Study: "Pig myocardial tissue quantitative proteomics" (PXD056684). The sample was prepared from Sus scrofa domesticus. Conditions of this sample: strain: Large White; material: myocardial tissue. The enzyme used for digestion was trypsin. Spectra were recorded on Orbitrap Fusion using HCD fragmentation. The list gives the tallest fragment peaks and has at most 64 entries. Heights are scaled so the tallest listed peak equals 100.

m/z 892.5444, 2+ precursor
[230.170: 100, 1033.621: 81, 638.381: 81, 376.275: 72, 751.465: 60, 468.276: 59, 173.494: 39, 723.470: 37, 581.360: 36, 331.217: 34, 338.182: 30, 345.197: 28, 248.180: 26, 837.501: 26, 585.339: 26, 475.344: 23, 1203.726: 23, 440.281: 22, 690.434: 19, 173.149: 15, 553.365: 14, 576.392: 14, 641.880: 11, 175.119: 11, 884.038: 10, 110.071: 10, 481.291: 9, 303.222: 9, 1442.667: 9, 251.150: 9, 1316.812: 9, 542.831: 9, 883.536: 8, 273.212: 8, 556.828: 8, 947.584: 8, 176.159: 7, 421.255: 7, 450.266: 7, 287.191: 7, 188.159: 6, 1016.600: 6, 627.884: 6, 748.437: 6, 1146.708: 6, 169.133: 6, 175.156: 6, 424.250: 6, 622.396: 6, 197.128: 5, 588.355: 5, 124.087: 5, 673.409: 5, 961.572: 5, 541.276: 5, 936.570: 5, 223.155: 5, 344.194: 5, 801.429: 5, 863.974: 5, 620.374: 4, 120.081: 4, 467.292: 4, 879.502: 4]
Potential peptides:
1. [+229.1629]-THLGLPVFNTVK[+229.1629] (confidence 0.99)
Mass error: -1.1 ppm | Share of listed intensity explained: 72% | Bond coverage: 11 of 11 | Protein: Succinate--CoA ligase [ADP/GDP-forming] subunit alpha, mitochondrial (SUCLG1, O19069) | Position in protein: 94-105 | Observed mass: 1783.074 Da
Matched peaks: Imm-H 110.071 | Imm-F 120.081 | int. PV-28 169.133 | int. PV 197.128 | int. HL-28 223.155 | intact tag 230.170 | int. HL 251.150 | a1 303.222 | b1 331.217 | int. PVF 344.194 | y1 376.275 | int. HLGL 421.255 | a2 440.281 | b2-18 450.266 | b2 468.276 | y2 475.344 | a3 553.365 | y3 576.392 | b3 581.360 | b4-18 620.374 | b4 638.381 | y4-17 673.409 | y4 690.434 | a5 723.470 | b5 751.465 | y5 837.501 | parent-18^2+ 883.536 | parent-17^2+ 884.038 | y6 936.570 | b7 947.584 | y7-17 1016.600 | y7 1033.621 | y8 1146.708 | y9 1203.726 | y10 1316.812